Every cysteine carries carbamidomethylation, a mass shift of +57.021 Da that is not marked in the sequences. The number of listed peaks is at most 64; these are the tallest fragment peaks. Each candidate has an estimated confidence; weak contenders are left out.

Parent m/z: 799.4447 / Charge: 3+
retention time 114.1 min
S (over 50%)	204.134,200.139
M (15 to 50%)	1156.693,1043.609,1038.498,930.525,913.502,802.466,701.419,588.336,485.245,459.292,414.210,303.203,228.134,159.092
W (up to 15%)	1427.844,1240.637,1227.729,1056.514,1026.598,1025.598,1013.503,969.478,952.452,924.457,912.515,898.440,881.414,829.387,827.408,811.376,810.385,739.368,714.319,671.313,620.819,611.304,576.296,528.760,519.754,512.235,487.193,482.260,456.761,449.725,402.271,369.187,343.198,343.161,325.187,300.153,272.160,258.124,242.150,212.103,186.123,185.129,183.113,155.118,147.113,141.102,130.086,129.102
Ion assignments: y1 at 147.113, y2 at 204.134, y3 at 303.203, y4 at 402.271, y5 at 459.292, y6 at 588.336, y7 at 701.419, y8 at 802.466, y9 at 930.525, y10 at 1043.609, y11 at 1156.693, y12 at 1227.729, y14 at 1427.844, b2 at 228.134, b3 at 414.210, b4 at 485.245, b6 at 714.319, b7 at 827.408, b8 at 898.440, b9 at 969.478, b10 at 1056.514, b12 at 1240.637, y1-H2O at 129.102, y1-NH3 at 130.086, y2-H2O at 186.123, y9-H2O at 912.515, y9-NH3 at 913.502, y9-H2O²⁺ at 456.761, y10-H2O at 1025.598, b7-NH3 at 810.385, b8-NH3 at 881.414, b9-NH3 at 952.452, b10-H2O at 1038.498, a2 at 200.139, LA internal at 185.129, LQ internal at 242.150, WA internal at 258.124, ASL internal at 272.160, DLA internal at 300.153, LQT-H2O internal at 325.187, NDL internal at 343.161, LQT internal at 343.198, WAND internal at 487.193, W immonium at 159.092, y10-H2O M+1 at 1026.598
Matches: {"NIWANDLAASLALLQTLEGVVGK": "high"}
Mods: none; Mass error: +0.5 ppm; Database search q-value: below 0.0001; Source protein: 5-methyltetrahydropteroyltriglutamate--homocysteine S-methyltransferase (ER69, A0A3Q7ILD3)

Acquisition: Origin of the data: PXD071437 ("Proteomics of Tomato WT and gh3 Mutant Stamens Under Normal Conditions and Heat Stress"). Sample from Solanum lycopersicum. Sample details: strain: Micro-Tom; material: stamens from 10 mm floral buds. The digestion used trypsin. Data were collected on Q Exactive.